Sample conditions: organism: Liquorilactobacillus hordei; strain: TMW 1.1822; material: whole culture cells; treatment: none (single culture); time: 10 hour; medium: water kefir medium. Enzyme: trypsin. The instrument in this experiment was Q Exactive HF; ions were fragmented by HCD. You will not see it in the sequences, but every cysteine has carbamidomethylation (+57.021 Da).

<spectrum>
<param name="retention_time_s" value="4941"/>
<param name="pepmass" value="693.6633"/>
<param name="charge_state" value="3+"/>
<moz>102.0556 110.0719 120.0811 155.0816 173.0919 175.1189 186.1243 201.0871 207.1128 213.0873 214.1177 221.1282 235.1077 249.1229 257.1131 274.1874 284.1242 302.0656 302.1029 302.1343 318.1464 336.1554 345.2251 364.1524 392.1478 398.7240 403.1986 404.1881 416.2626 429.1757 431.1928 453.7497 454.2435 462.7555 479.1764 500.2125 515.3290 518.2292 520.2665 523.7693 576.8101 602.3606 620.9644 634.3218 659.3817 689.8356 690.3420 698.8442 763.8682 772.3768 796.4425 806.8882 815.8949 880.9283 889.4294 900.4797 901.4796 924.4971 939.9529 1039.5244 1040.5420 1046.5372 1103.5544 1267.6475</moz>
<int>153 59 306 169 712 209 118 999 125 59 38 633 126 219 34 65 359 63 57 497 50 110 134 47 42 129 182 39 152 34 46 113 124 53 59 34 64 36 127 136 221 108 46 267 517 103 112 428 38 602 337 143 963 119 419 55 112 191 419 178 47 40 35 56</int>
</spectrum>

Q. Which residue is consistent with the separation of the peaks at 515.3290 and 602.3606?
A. The difference is 87.0316, which corresponds to serine (S), residue mass 87.0320.

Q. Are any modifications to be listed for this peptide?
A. No, none.

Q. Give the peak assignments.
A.
102.0556	imm(E)
110.0719	imm(H)
120.0811	imm(F)
173.0919	a2
175.1189	y1
201.0871	b2
207.1128	int FS-CO
221.1282	int TF-CO
235.1077	int FS
249.1229	int TF
274.1874	y2
284.1242	b3-H2O
302.1343	b3
318.1464	int TFS-H2O
336.1554	int TFS
345.2251	y3
364.1524	int SFE
392.1478	int FED
398.7240	y8^2+
416.2626	y4
431.1928	b4-H2O
453.7497	y9-H2O^2+
454.2435	y9-NH3^2+
462.7555	y9^2+
479.1764	int SFED
515.3290	y5
518.2292	b5-H2O
520.2665	y10^2+
576.8101	y11^2+
602.3606	y6
634.3218	y12^2+
659.3817	y7
689.8356	y13-H2O^2+
690.3420	y13-H2O^2+ isotope
698.8442	y13^2+
763.8682	y14-NH3^2+
772.3768	y14^2+
796.4425	y8
806.8882	y15-H2O^2+
815.8949	y15^2+
889.4294	y16^2+
924.4971	y9
939.9529	y17^2+
1039.5244	y10
1267.6475	y12

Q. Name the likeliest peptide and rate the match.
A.
- AETFSFEDLDQHGSVAAVR | 0.99

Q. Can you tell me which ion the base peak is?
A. The peak at m/z 201.0871 is assigned to b2, which represents the first 2 residues (AE), charge 1+.

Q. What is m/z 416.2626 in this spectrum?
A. The peak at m/z 416.2626 belongs to y4, i.e. the last 4 residues (AAVR), charge 1+.

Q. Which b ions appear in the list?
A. b2 and b3.

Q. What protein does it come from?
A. Ribosome-binding ATPase YchF (ychF, A0A3S6QR78, Liquorilactobacillus hordei), residues 322 to 340.